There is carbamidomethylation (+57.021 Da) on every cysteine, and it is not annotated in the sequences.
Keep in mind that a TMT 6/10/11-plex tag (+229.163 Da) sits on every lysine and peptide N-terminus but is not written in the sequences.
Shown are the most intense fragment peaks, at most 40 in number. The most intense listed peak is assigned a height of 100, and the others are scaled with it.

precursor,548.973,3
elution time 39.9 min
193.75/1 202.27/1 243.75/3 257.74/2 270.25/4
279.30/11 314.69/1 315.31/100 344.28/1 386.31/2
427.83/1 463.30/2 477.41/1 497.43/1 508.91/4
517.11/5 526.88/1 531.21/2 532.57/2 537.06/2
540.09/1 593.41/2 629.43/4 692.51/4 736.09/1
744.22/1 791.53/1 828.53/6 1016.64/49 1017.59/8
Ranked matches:
  RQDPQVVSPFSR | high, 99%
Modifications: only the fixed ones
Formula: C69[13C]4H118N21[15N]O21
Cleavages seen: 4 of 11
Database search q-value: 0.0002
Observed mass: 1643.897 Da
Peaks accounted for:
193.75/1(unknown) 202.27/1(unknown) 243.75/3(unknown) 257.74/2(unknown) 270.25/4(unknown)
279.30/11(unknown) 314.69/1(unknown) 315.31/100(b3 2+) 344.28/1(unknown) 386.31/2(b1)
427.83/1(unknown) 463.30/2(unknown) 477.41/1(unknown) 497.43/1(unknown) 508.91/4(y9 2+)
517.11/5(unknown) 526.88/1(unknown) 531.21/2(unknown) 532.57/2(unknown) 537.06/2(unknown)
540.09/1(unknown) 593.41/2(y5) 629.43/4(b3) 692.51/4(unknown) 736.09/1(unknown)
744.22/1(unknown) 791.53/1(y7) 828.53/6(unknown) 1016.64/49(y9) 1017.59/8(y9 13C)

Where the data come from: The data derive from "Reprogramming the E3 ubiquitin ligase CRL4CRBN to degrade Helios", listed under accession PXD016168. Sample source (organism): Homo sapiens. Conditions of this sample: run type: fraction series; strain: Jurkat; material: cells; health: T-cell acute lymphoblastic leukemia cell line; time: 4 hours; tmt channels: vehicle (DMSO) x3, ALV1 1 µM, ALV2 1 µM; fraction: 15. Peptides were produced with trypsin as the protease. Instrument and fragmentation method: Orbitrap Fusion Lumos, CID. Fragment tolerance: 0.5 m/z.